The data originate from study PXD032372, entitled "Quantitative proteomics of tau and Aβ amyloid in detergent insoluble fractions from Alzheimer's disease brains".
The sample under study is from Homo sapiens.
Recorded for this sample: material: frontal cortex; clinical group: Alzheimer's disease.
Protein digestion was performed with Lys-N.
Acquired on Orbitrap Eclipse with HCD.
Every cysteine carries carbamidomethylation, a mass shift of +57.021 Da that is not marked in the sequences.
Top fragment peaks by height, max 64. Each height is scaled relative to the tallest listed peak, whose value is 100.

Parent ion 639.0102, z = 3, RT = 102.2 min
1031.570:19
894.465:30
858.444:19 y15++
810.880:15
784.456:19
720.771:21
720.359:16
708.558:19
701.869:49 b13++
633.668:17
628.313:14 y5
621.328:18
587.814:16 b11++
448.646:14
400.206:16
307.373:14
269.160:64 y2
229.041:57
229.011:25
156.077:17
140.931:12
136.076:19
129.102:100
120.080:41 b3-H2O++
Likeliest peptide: KAGDLRDTGIFLDLMHL
Assignment confidence: 0.90
Close rivals: none
Modified residues: none; Chemical formula: C85H139N23O25S; Theoretical neutral mass: 1914.0033 Da; Mass error: +2.8 ppm; From protein: X-ray repair cross-complementing protein 6 (XRCC6, P12956); Taxon: Homo sapiens; Observed mass: 1914.009 Da; Residues the ladder does not order: K1-A2, G3-F11, L14-M15, H16-L17